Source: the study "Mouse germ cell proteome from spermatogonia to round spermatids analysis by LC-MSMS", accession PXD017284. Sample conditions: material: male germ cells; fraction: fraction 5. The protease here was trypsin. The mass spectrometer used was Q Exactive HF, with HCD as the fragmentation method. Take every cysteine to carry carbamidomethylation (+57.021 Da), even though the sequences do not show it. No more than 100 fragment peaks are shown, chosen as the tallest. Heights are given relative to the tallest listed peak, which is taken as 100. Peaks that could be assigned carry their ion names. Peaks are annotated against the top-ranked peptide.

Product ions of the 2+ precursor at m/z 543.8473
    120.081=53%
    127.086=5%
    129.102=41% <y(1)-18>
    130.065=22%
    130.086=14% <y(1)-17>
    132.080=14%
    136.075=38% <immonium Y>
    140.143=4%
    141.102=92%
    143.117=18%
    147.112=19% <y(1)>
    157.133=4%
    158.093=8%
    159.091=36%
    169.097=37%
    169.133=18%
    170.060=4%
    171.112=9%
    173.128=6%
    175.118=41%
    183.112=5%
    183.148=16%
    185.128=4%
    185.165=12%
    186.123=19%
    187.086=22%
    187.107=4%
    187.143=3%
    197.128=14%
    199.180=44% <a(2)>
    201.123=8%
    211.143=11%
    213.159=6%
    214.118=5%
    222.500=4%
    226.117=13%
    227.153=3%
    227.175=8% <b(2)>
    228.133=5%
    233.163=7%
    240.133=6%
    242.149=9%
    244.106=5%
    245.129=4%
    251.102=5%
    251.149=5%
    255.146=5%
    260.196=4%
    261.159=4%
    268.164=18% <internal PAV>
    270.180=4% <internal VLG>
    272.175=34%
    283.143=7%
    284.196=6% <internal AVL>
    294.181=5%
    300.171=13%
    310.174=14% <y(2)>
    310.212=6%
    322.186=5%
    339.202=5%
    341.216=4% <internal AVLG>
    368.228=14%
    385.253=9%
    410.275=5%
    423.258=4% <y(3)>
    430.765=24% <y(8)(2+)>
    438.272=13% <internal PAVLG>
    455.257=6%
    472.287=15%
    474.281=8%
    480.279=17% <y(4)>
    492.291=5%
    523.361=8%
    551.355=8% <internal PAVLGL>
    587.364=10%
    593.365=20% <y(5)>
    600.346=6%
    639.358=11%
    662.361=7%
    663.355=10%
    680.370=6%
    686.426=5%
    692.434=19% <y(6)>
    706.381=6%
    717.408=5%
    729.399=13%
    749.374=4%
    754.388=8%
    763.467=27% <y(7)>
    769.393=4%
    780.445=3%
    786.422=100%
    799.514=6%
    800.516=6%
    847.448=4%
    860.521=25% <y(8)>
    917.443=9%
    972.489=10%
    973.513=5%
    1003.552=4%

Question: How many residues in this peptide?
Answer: The peptide is 10 residues long.

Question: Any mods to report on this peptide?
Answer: No modifications to list.

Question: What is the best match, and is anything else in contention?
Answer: LLPAVLGLYK
ID confidence: very strong
Not ruled out: none found